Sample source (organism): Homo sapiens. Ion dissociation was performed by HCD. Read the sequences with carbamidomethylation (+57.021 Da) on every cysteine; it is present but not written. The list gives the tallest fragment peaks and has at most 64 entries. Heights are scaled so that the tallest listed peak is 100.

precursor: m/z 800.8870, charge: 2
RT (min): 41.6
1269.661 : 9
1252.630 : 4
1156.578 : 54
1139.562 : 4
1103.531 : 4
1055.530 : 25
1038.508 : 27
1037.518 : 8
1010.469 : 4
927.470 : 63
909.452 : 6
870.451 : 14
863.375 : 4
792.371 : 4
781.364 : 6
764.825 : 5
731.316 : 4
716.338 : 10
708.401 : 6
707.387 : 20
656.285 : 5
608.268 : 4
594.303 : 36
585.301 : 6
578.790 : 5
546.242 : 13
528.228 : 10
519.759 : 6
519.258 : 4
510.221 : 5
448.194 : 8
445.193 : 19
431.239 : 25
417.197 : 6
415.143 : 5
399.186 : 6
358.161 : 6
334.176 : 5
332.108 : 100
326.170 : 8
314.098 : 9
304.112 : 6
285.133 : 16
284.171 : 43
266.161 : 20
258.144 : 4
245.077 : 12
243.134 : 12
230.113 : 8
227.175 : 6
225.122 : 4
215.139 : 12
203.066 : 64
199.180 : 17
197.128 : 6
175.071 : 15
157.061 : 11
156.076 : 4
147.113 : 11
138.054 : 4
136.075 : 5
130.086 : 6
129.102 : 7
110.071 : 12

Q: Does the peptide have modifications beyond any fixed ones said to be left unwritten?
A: No, nothing to report.

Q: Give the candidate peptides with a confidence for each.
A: SDELTQGYIYFHK
Conf.: 99%
Next best: n/a

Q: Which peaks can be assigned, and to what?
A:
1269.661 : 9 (y10)
1252.630 : 4 (y10-NH3)
1156.578 : 54 (y9)
1139.562 : 4 (none)
1103.531 : 4 (none)
1055.530 : 25 (y8)
1038.508 : 27 (y8-NH3)
1037.518 : 8 (none)
1010.469 : 4 (none)
927.470 : 63 (y7)
909.452 : 6 (none)
870.451 : 14 (y6)
863.375 : 4 (none)
792.371 : 4 (p-NH3++)
781.364 : 6 (none)
764.825 : 5 (none)
731.316 : 4 (b7)
716.338 : 10 (none)
708.401 : 6 (none)
707.387 : 20 (y5)
656.285 : 5 (b6-H2O)
608.268 : 4 (none)
594.303 : 36 (y4)
585.301 : 6 (none)
578.790 : 5 (y9++)
546.242 : 13 (b5)
528.228 : 10 (b5-H2O)
519.759 : 6 (y8-NH3++)
519.258 : 4 (none)
510.221 : 5 (none)
448.194 : 8 (int YFH)
445.193 : 19 (b4)
431.239 : 25 (y3)
417.197 : 6 (a4)
415.143 : 5 (none)
399.186 : 6 (none)
358.161 : 6 (int DEL)
334.176 : 5 (int GYI)
332.108 : 100 (b3)
326.170 : 8 (none)
314.098 : 9 (b3-H2O)
304.112 : 6 (a3)
285.133 : 16 (int FH)
284.171 : 43 (y2)
266.161 : 20 (y2-H2O)
258.144 : 4 (none)
245.077 : 12 (int DE)
243.134 : 12 (int EL)
230.113 : 8 (int TQ)
227.175 : 6 (none)
225.122 : 4 (int EL-H2O)
215.139 : 12 (int LT)
203.066 : 64 (b2)
199.180 : 17 (none)
197.128 : 6 (int LT-H2O)
175.071 : 15 (a2)
157.061 : 11 (none)
156.076 : 4 (none)
147.113 : 11 (y1)
138.054 : 4 (none)
136.075 : 5 (imm. Y)
130.086 : 6 (y1-NH3)
129.102 : 7 (y1-H2O)
110.071 : 12 (imm. H)

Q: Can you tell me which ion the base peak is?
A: That's b3 at m/z 332.108, in other words the first 3 residues (SDE), charge 1+.

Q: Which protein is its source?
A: Asparagine synthetase [glutamine-hydrolyzing] (ASNS, P08243), residues 367 to 379.

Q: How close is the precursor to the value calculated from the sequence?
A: From the calculated m/z, 800.8857, an error of +1.6 ppm follows.